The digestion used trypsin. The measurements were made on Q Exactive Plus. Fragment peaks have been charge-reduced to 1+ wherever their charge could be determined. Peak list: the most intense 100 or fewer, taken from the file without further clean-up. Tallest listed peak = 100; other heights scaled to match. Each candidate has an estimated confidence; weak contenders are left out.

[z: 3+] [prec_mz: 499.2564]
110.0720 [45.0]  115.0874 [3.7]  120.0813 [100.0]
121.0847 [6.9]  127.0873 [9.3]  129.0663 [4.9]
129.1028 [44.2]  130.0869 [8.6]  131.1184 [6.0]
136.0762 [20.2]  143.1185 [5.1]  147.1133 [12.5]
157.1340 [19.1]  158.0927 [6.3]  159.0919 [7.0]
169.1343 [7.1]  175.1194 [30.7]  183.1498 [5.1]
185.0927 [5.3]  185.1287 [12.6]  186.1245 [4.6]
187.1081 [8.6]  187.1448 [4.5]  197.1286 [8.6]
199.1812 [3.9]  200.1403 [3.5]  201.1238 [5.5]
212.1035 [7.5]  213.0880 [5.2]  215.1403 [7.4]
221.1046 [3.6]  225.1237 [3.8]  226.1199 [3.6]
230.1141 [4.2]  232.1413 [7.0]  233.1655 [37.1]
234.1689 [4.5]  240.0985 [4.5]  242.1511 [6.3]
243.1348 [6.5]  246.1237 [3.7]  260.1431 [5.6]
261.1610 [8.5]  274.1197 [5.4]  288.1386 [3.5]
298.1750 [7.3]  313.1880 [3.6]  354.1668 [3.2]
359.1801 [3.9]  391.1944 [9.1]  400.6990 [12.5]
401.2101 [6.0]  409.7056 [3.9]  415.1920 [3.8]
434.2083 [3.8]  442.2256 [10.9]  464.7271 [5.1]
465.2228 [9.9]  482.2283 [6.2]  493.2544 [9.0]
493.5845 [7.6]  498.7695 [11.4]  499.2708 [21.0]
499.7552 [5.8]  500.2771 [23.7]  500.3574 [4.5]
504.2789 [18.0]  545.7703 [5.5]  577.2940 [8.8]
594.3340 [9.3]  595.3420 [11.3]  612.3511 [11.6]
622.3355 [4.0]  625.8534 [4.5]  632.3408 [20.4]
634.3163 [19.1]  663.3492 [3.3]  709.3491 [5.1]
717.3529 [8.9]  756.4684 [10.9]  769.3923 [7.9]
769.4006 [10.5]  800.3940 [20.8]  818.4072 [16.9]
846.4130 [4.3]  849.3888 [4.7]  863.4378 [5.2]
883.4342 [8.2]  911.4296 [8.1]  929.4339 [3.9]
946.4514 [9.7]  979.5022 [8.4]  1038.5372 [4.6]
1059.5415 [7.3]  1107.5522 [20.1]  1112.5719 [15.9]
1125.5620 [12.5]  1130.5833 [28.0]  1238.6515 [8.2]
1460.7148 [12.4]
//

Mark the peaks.
mz,ion
175.1194,y(1)+ +R
391.1944,y(3)+ +SE
504.2789,y(4)+ +L
632.3408,y(5)+ +Q
769.3923,y(6)+ +H
883.4342,y(7)+ +N
442.2256,y(7)++
1125.5620,y(9)+ +EI
1238.6515,y(10)+ +L
158.0927,y(1)-NH3+
979.5022,y(8)-NH3+
1107.5522,y(9)-H2O+
240.0985,b(2)-H2O+
354.1668,b(3)-NH3+
482.2283,b(4)-H2O+
709.3491,b(6)-H2O+
846.4130,b(7)-H2O+
230.1141,a(2)+
493.2544,p-H2O+++
110.0720,Imm-H
493.5845,p-H2O+++ isotope

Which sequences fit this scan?
QELEINHQLSER - 0.99

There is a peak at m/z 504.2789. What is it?
The identity of the m/z 504.2789 peak is y(4)+: the last 4 residues (LSER), charge 1+.

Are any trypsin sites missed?
None were missed.

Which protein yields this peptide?
Mechanosensitive channel MscK (TUM16652_28660, A0ABD0BSP7), residues 286 to 297 (other genes whose proteins hold it: 1).